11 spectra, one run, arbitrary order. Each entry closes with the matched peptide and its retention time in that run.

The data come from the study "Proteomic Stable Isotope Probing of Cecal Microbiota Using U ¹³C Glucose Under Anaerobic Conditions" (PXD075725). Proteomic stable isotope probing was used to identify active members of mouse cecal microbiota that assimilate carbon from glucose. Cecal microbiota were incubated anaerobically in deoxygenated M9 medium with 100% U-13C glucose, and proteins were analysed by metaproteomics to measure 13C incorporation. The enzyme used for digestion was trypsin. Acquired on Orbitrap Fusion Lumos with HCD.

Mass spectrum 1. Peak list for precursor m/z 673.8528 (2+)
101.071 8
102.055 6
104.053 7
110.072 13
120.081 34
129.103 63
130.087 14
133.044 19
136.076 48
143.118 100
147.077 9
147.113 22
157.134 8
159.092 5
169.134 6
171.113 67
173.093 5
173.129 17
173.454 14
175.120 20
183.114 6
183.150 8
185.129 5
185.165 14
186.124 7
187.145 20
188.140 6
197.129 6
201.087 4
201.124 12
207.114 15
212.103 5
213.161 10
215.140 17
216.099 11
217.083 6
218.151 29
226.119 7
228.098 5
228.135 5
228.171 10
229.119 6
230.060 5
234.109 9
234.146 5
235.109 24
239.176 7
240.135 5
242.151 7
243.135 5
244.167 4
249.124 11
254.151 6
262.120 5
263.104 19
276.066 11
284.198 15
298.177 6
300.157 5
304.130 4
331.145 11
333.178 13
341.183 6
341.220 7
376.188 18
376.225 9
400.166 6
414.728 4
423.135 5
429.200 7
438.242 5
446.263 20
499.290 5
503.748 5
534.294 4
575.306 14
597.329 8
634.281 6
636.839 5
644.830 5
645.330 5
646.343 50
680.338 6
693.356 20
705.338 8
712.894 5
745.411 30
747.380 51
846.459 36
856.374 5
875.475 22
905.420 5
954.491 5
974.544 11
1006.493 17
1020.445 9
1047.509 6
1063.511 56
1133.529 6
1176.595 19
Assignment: AVLGC[Carbamidomethyl]TVAELDAK
ID confidence: confident
Alternatives: none
Annotated peaks: 147.113: y1, 218.151: y2, 333.178: y3, 446.263: y4, 575.306: y5, 646.343: y6, 745.411: y7, 846.459: y8, 1006.493: y9, 503.748: y9^2, 1063.511: y10, 1176.595: y11, 171.113: b2, 284.198: b3, 341.220: b4, 129.103: y1-H2O, 130.087: y1-NH3, 201.124: y2-NH3, 414.728: y8-H2O^2, 143.118: a2, 300.157: VAE internal, 331.145: LGC[Carbamidomethyl] internal, 429.200: AELD internal, 102.055: imm E, 133.044: imm C(cam)
Retention time: 39.7 min

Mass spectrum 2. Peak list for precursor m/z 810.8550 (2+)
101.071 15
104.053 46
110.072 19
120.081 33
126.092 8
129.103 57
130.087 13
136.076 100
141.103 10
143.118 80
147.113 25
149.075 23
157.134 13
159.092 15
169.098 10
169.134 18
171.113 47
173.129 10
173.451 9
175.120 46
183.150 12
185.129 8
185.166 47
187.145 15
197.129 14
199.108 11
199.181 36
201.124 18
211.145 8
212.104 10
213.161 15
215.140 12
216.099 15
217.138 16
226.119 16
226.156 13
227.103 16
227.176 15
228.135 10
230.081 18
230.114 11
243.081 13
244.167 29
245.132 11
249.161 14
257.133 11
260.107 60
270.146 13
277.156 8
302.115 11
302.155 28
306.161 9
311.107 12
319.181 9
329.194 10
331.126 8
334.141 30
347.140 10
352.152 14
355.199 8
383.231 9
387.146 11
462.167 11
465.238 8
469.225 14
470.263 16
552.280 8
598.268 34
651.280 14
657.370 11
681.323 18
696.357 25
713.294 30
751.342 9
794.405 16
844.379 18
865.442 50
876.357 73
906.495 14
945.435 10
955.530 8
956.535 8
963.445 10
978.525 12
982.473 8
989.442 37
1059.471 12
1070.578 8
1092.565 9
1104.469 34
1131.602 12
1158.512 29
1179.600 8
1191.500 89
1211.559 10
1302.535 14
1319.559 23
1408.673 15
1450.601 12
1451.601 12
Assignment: AVMQSDIYDEYMR
ID confidence: confident
Alternatives: none
Annotated peaks: 175.120: y1, 306.161: y2, 469.225: y3, 598.268: y4, 713.294: y5, 876.357: y6, 989.442: y7, 1104.469: y8, 1191.500: y9, 1319.559: y10, 1450.601: y11, 171.113: b2, 302.155: b3, 1302.535: y10-NH3, 651.280: y10-H2O^2, 143.118: a2, 331.126: QSD internal, 347.140: MQS internal, 462.167: MQSD internal, 101.071: imm Q, 104.053: imm M, 136.076: imm Y, 1451.601: y11+i
Retention time: 50.4 min

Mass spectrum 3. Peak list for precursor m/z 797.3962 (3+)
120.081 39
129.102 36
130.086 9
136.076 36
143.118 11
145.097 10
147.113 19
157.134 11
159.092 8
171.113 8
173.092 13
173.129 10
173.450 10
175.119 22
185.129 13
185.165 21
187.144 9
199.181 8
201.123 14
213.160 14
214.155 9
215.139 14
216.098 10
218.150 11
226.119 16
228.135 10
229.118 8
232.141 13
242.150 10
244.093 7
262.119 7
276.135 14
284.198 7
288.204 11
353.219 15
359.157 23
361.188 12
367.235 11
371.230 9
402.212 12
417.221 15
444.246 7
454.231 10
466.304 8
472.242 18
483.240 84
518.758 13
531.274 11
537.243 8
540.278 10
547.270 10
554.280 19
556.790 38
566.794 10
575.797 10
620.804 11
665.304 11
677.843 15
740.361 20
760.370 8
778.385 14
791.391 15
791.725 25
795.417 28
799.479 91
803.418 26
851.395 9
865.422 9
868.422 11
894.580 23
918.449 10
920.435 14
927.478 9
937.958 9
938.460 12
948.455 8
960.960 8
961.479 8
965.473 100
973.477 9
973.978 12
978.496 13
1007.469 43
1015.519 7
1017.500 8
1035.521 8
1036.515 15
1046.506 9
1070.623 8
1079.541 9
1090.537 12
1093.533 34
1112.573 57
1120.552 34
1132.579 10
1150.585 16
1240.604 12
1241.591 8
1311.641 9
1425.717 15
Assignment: IGDNHQLSLTAFGAPQWHNQR
ID confidence: confident
Alternatives: none
Annotated peaks: 175.119: y1, 417.221: y3, 554.280: y4, 740.361: y5, 868.422: y6, 965.473: y7, 483.240: y7^2, 1036.515: y8, 518.758: y8^2, 1093.533: y9, 547.270: y9^2, 1240.604: y10, 620.804: y10^2, 1311.641: y11, 927.478: y16^2, 171.113: b2, 537.243: b5, 665.304: b6, 778.385: b7, 865.422: b8, 978.496: b9, 1079.541: b10, 540.278: b10^2, 1150.585: b11, 575.797: b11^2, 677.843: b13^2, 1425.717: b14, 851.395: y6-NH3, 948.455: y7-NH3, 760.370: b7-H2O, 961.479: b9-NH3, 531.274: b10-H2O^2, 1132.579: b11-H2O, 566.794: b11-H2O^2, 143.118: a2, 791.391: p-H2O^3, 791.725: p-NH3^3, 173.129: LS-CO internal, 187.144: LT-CO internal, 201.123: LS internal, 214.155: QL-CO internal, 215.139: LT internal, 226.119: PQ internal, 242.150: QL internal, 276.135: AFG internal, 120.081: imm F, 159.092: imm W
Apparently also in the isolation window: TAADIISESTEADLR, 2+, precursor 796.39. Ions: 173.092: b2, 288.204: y2, 359.157: b4, 472.242: b5, 920.435: y8, 1007.469: y9, 1120.552: y10
Retention time: 47.7 min

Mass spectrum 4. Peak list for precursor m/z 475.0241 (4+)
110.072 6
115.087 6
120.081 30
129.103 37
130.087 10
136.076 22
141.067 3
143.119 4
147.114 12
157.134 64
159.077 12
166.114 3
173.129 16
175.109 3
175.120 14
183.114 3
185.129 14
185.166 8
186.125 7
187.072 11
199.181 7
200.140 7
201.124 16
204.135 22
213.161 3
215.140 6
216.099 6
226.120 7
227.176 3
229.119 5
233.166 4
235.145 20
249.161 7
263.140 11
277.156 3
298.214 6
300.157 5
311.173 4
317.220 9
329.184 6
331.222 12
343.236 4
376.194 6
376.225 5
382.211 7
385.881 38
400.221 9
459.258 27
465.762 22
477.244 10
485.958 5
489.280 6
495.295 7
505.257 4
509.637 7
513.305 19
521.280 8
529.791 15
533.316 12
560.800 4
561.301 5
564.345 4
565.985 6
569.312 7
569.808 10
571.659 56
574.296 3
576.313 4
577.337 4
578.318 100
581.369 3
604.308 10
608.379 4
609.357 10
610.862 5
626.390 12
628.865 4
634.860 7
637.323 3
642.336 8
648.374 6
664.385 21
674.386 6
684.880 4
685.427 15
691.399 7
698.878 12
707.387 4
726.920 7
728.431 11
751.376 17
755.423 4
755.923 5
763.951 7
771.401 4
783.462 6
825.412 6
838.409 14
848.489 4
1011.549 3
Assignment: ALDAAKAETERPTLIIGK
ID confidence: confident
Alternatives: none
Annotated peaks: 147.114: y1, 204.135: y2, 317.220: y3, 564.345: y10^2, 628.865: y11^2, 664.385: y12^2, 728.431: y13^2, 485.958: y13^3, 763.951: y14^2, 509.637: y14^3, 533.316: y15^3, 571.659: y16^3, 609.357: y17^3, 185.129: b2, 300.157: b3, 129.103: y1-H2O, 130.087: y1-NH3, 186.125: y2-H2O, 277.156: b6-NH3^2, 157.134: a2, 311.173: KAE-H2O internal, 329.184: KAE internal, 400.221: AKAE internal
Retention time: 32.8 min

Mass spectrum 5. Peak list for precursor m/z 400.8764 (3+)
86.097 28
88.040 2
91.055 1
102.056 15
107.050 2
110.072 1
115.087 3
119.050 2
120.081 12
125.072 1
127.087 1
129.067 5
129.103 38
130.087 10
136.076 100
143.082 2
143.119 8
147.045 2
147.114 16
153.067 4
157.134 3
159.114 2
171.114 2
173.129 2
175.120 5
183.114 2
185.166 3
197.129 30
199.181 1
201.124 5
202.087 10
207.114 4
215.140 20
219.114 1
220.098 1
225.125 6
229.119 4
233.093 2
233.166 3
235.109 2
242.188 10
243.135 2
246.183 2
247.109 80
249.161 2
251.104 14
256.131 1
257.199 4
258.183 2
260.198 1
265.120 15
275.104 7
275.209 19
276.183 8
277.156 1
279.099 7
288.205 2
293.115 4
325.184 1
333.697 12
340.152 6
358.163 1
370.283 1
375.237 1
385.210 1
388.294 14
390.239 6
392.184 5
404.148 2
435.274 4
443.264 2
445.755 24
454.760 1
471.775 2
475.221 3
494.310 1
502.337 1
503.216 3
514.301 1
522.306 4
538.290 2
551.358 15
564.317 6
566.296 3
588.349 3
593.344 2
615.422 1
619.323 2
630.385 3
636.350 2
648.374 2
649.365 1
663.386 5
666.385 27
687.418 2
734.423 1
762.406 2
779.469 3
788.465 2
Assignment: EYEIDYLKK
ID confidence: confident
Alternatives: none
Annotated peaks: 147.114: y1, 275.209: y2, 388.294: y3, 551.358: y4, 276.183: y4^2, 666.385: y5, 333.697: y5^2, 779.469: y6, 390.239: y6^2, 454.760: y7^2, 293.115: b2, 129.103: y1-H2O, 130.087: y1-NH3, 257.199: y2-H2O, 258.183: y2-NH3, 370.283: y3-H2O, 648.374: y5-H2O, 649.365: y5-NH3, 325.184: y5-NH3^2, 445.755: y7-H2O^2, 275.104: b2-H2O, 404.148: b3-H2O, 102.056: a1, 265.120: a2, 201.124: ID-CO internal, 215.140: EI-CO internal, 225.125: EI-H2O internal, 229.119: ID internal, 242.188: LK internal, 243.135: EI internal, 249.161: YL-CO internal, 251.104: DY-CO internal, 277.156: YL internal, 279.099: DY internal, 340.152: EID-H2O internal, 358.163: EID internal, 392.184: IDY internal, 86.097: imm L/I, 88.040: imm D, 136.076: imm Y
Retention time: 26.3 min

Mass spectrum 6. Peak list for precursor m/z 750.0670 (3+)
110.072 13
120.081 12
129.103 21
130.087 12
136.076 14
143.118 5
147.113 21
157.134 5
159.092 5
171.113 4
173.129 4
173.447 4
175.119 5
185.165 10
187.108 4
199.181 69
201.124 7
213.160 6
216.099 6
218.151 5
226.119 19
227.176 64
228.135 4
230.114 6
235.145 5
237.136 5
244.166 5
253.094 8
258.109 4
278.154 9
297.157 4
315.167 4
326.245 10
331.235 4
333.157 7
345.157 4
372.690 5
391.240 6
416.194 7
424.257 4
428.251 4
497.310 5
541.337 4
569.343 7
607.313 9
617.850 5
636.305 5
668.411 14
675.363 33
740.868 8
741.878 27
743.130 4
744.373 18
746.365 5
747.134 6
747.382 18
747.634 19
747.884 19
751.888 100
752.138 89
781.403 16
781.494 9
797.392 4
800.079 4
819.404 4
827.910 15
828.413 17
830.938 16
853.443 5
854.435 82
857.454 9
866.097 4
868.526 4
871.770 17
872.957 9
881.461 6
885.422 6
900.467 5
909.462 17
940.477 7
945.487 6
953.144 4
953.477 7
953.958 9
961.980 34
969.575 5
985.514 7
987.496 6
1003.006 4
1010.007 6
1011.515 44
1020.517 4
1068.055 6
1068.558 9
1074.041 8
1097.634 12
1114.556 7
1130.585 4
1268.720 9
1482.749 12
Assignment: ILVSQPQPTSEKSPYFDIAK
ID confidence: confident
Alternatives: none
Annotated peaks: 147.113: y1, 218.151: y2, 331.235: y3, 853.443: y7, 940.477: y8, 1482.749: y13, 741.878: y13^2, 854.435: y15^2, 961.980: y17^2, 1011.515: y18^2, 1068.055: y19^2, 227.176: b2, 326.245: b3, 541.337: b5, 129.103: y1-H2O, 130.087: y1-NH3, 201.124: y2-NH3, 428.251: y4-H2O, 797.392: y14-NH3^2, 909.462: y16-H2O^2, 1003.006: y18-NH3^2, 199.181: a2, 297.157: VSQ-H2O internal, 315.167: VSQ internal, 636.305: PYFDI internal, 120.081: imm F, 136.076: imm Y, 1068.558: y19^2+i
Retention time: 45.2 min

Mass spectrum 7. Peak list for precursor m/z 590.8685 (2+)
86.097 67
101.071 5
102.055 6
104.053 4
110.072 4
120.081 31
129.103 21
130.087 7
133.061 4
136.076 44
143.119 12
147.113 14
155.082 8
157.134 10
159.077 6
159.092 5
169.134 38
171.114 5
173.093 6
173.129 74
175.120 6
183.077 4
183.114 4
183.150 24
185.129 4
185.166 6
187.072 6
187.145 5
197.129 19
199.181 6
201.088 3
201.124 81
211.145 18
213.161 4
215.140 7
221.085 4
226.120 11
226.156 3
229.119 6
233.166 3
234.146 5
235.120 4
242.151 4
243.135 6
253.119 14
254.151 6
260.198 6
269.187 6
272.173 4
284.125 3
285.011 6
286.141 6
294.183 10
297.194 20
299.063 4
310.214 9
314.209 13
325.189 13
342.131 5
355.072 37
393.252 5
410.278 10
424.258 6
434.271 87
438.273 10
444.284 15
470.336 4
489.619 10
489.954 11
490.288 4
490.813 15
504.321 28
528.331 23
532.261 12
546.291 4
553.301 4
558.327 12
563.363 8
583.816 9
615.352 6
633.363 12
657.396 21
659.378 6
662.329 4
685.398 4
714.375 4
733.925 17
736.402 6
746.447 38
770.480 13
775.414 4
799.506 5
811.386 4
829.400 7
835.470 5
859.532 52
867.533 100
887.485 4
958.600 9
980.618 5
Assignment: SLLPLVNPLSK
ID confidence: confident
Alternatives: none
Annotated peaks: 147.113: y1, 234.146: y2, 444.284: y4, 558.327: y5, 657.396: y6, 770.480: y7, 867.533: y8, 434.271: y8^2, 980.618: y9, 490.813: y9^2, 201.124: b2, 314.209: b3, 129.103: y1-H2O, 130.087: y1-NH3, 183.114: b2-H2O, 393.252: b4-H2O, 173.129: a2, 310.214: PLV internal, 325.189: NPL internal, 424.258: PLVN internal, 86.097: imm L/I
Retention time: 65.2 min

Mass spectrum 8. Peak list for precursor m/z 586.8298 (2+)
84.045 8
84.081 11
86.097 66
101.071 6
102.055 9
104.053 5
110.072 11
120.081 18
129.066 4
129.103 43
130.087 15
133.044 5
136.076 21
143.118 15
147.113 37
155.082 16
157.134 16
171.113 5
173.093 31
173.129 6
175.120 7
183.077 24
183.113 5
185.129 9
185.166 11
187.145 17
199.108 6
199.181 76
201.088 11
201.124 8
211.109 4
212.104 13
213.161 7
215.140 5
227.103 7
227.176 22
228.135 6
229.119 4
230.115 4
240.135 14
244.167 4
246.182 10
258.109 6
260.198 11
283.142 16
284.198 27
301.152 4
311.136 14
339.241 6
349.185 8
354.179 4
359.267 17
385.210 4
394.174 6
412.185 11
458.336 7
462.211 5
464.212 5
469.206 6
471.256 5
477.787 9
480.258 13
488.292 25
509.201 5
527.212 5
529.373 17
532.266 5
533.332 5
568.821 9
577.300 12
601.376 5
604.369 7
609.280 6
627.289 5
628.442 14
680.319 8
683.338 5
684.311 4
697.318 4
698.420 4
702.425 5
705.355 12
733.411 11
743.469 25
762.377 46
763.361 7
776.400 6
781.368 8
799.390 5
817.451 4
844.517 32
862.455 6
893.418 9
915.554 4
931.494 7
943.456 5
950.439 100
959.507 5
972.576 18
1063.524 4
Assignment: EAGATDVAVLVK
ID confidence: confident
Alternatives: none
Annotated peaks: 147.113: y1, 246.182: y2, 359.267: y3, 458.336: y4, 529.373: y5, 628.442: y6, 743.469: y7, 844.517: y8, 915.554: y9, 972.576: y10, 201.088: b2, 258.109: b3, 129.103: y1-H2O, 130.087: y1-NH3, 477.787: y10-H2O^2, 183.077: b2-H2O, 311.136: b4-H2O, 412.185: b5-H2O, 527.212: b6-H2O, 697.318: b8-H2O, 102.055: a1, 173.093: a2, 230.115: a3, 284.198: AVL internal, 301.152: AGAT internal, 385.210: DVAV internal, 84.045: imm E-H2O, 84.081: imm K-NH3, 86.097: imm L/I
Retention time: 32.0 min

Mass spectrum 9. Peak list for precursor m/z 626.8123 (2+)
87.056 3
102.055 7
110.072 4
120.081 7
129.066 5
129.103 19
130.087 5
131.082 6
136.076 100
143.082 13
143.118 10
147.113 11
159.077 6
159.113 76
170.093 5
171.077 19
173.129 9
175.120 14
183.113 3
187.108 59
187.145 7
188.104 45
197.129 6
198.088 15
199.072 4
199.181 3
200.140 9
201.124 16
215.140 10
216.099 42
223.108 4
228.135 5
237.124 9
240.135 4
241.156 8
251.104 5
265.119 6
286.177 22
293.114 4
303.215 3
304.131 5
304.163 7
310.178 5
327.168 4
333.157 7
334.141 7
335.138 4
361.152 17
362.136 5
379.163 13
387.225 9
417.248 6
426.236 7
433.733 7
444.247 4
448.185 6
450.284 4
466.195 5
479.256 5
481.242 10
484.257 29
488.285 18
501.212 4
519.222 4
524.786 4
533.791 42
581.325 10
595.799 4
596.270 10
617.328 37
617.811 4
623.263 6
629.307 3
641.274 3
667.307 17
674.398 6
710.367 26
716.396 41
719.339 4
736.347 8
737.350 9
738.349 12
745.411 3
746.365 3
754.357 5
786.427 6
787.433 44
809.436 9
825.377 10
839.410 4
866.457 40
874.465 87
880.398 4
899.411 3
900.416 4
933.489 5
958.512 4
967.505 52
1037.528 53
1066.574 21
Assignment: NTYSAVEAIER
ID confidence: confident
Alternatives: none
Annotated peaks: 175.120: y1, 304.163: y2, 417.248: y3, 488.285: y4, 617.328: y5, 716.396: y6, 787.433: y7, 874.465: y8, 1037.528: y9, 216.099: b2, 379.163: b3, 466.195: b4, 198.088: b2-H2O, 199.072: b2-NH3, 361.152: b3-H2O, 362.136: b3-NH3, 448.185: b4-H2O, 519.222: b5-H2O, 87.056: a1, 188.104: a2, 617.811: p-H2O^2, 131.082: SA-CO internal, 159.077: SA internal, 223.108: YS-CO internal, 237.124: TY-CO internal, 251.104: YS internal, 265.119: TY internal, 102.055: imm E, 136.076: imm Y
Apparently also in the isolation window: SVVTGVEMFRK, 2+, precursor 626.84. Ions: 147.113: y1, 187.108: b2, 286.177: b3, 303.215: y2, 387.225: b4, 444.247: b5, 450.284: y3, 581.325: y4, 710.367: y5, 809.436: y6, 866.457: y7, 967.505: y8, 1066.574: y9
Retention time: 29.2 min

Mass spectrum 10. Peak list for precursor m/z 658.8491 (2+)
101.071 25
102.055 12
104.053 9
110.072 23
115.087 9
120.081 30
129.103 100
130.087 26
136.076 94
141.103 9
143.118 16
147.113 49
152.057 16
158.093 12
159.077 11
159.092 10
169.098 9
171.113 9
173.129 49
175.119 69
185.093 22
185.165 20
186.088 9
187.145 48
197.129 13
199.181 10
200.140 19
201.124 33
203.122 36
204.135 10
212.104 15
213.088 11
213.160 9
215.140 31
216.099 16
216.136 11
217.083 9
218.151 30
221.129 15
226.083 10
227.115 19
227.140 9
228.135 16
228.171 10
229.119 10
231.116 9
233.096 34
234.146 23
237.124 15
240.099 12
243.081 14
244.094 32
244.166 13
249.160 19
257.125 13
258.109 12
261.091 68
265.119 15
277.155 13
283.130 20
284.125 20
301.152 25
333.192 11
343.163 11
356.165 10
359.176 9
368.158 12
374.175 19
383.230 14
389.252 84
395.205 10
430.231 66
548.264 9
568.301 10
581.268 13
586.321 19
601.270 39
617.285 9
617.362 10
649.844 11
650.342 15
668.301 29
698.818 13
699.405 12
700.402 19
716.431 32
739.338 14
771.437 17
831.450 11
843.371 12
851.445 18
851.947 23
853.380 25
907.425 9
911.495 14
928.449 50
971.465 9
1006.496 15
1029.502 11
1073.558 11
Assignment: SRNQDVLDTLR
ID confidence: confident
Alternatives: none
Annotated peaks: 175.119: y1, 389.252: y3, 617.362: y5, 716.431: y6, 1073.558: y9, 601.270: b5, 928.449: b8, 1029.502: b9, 158.093: y1-NH3, 699.405: y6-NH3, 227.115: b2-NH3, 649.844: p-H2O^2, 650.342: p-NH3^2, 101.071: imm Q
Retention time: 22.7 min

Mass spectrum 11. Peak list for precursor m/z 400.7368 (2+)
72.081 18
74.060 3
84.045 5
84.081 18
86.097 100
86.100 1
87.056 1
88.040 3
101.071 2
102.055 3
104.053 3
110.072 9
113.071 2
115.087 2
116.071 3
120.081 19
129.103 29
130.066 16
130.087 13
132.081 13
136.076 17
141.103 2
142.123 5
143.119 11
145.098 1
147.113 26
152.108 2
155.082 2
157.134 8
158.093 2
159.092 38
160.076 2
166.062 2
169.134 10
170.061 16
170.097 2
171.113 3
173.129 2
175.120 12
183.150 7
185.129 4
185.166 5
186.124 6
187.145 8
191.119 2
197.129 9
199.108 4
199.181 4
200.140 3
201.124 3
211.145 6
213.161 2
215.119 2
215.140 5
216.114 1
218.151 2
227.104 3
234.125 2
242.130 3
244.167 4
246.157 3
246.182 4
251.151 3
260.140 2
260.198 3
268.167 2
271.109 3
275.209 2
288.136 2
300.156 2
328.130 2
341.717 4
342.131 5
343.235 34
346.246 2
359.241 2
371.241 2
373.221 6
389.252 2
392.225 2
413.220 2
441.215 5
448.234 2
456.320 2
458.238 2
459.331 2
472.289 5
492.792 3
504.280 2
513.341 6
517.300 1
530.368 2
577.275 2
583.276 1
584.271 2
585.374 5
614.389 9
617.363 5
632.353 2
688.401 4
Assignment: WTGIPVK
ID confidence: confident
Alternatives: none
Annotated peaks: 147.113: y1, 246.182: y2, 343.235: y3, 456.320: y4, 513.341: y5, 614.389: y6, 288.136: b2, 458.238: b4, 129.103: y1-H2O, 130.087: y1-NH3, 260.140: a2, 392.225: p-NH3^2, 268.167: GIP internal, 72.081: imm V, 74.060: imm T, 84.081: imm K-NH3, 86.097: imm L/I, 159.092: imm W
Retention time: 25.2 min